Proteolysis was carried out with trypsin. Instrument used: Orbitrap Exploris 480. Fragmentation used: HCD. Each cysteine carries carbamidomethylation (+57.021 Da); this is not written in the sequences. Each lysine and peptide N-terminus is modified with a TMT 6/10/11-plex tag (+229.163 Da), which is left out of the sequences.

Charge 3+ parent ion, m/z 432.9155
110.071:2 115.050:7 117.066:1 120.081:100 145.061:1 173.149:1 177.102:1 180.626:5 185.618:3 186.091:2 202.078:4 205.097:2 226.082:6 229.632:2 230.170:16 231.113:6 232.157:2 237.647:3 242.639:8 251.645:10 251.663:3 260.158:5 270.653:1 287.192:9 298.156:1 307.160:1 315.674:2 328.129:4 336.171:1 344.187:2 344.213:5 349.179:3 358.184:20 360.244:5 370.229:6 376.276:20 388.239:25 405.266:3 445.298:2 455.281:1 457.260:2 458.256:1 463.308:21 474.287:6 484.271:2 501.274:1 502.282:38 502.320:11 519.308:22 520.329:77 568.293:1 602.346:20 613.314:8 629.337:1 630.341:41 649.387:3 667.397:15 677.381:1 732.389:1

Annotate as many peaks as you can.
y1 +K 376.276 | y2 +S 463.308 | y2^2 232.157 | y3 +G 520.329 | y4 +F 667.397 | b1 +G 287.192 | b2 +T 388.239 | b3 +N 502.282 | b4 +Q 630.341 | y2-H2O 445.298 | y3-H2O 502.320 | y3-H2O^2 251.663 | y4-H2O 649.387 | b2-H2O 370.229 | b3-H2O 484.271 | b4-NH3 613.314 | a2 360.244 | a3 474.287 | a4 602.346 | GS-CO internal 117.066 | GS internal 145.061 | FG-CO internal 177.102 | FG internal 205.097 | immonium F 120.081 | cleaved tag 230.170

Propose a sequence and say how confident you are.
GTNQFGSK
Probability correct: 99%